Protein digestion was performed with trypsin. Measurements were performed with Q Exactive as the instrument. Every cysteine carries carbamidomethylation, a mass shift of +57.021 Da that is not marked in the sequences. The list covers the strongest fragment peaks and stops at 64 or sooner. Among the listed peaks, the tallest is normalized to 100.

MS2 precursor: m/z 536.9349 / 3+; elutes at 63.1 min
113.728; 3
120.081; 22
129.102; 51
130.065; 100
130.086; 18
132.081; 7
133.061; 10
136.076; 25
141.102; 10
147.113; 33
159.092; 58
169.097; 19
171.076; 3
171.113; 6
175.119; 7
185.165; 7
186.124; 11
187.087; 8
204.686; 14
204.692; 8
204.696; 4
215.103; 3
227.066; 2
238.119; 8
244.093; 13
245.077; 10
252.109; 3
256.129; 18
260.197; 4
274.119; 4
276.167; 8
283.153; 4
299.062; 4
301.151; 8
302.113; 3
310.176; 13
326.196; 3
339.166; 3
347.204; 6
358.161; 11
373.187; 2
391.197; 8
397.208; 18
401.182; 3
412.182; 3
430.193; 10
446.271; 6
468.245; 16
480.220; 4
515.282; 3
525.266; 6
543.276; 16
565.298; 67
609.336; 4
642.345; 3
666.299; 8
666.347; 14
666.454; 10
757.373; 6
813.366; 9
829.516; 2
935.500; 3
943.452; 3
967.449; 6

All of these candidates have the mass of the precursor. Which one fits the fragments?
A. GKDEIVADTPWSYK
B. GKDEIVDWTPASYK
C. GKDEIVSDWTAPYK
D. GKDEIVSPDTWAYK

Candidate B. Matched b and y fragment ions: 10 for A, 15 for B, 8 for C and 8 for D.

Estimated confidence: 0.99
Interpreted peaks: y5 565.30 | W immonium 159.09 | y1-H2O 129.10 | y1 147.11 | Y immonium 136.08 | b2-NH3 169.10 | y1-NH3 130.09 | internal PAS 256.13 | y3 397.21 | y4 468.25 | b5 543.28 | y6 666.35 | y2 310.18 | internal DEI 358.16 | b2 186.12 | internal DE 245.08 | b4 430.19 | b3 301.15 | internal PAS-H2O 238.12 | b5-H2O 525.27 | b7 757.37 | y8 967.45 | y5 2+ 283.15 | internal DW-CO 274.12 | b4-H2O 412.18 | internal DW 302.11 | b8 943.45 | b6 642.35 | internal VDW 401.18 | a5 515.28 | internal VD 215.10 | internal DE-H2O 227.07